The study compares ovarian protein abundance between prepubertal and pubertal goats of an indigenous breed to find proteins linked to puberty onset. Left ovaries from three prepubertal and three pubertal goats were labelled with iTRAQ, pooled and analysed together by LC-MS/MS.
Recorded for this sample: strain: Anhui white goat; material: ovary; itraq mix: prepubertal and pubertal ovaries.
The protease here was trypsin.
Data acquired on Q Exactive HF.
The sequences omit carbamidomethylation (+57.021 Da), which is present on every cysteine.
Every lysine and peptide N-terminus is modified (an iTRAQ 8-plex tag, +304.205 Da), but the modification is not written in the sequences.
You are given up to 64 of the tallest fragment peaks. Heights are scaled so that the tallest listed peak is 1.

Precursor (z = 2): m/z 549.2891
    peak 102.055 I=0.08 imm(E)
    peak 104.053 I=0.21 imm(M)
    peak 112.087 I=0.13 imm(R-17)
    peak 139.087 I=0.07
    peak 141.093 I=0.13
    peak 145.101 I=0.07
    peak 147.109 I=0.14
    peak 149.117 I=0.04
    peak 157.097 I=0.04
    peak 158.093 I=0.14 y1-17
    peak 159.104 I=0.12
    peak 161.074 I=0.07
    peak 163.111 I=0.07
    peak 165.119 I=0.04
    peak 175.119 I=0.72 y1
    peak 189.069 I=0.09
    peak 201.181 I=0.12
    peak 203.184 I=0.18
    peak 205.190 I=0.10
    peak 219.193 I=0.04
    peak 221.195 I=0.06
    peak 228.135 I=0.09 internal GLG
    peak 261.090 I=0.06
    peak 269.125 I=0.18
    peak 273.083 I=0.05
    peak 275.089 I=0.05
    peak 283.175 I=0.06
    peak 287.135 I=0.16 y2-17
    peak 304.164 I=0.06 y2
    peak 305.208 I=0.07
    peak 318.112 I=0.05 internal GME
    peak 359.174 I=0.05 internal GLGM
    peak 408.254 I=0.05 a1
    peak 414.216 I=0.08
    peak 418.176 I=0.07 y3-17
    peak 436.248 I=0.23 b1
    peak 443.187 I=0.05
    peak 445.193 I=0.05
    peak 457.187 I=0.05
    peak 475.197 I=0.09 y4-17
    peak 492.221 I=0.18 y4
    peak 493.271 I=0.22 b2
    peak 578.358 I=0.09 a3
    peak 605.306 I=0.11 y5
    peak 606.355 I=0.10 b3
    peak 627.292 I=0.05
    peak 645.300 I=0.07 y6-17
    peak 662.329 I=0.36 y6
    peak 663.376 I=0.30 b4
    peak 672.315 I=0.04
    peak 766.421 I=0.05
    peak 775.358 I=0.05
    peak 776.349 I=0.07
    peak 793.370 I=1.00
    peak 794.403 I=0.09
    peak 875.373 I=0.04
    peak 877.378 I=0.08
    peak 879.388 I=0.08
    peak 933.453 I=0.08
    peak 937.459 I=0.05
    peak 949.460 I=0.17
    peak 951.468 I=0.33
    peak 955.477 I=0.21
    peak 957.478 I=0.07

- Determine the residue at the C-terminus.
  R (arginine).

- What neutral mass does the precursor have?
  Take the m/z, subtract 1.00728, multiply what remains by 2, and you get 1096.564 Da.

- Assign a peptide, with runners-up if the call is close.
  MGLGMER
P(correct): 99%

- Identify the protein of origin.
  RRM domain-containing protein (A0A8C2P474), residues 551 to 557 (not unique: other genes encoding it, 3).

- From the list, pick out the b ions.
  b1, b2, b3 and b4.

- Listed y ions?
  y1, y2, y4, y5 and y6.

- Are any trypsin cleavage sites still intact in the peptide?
  None.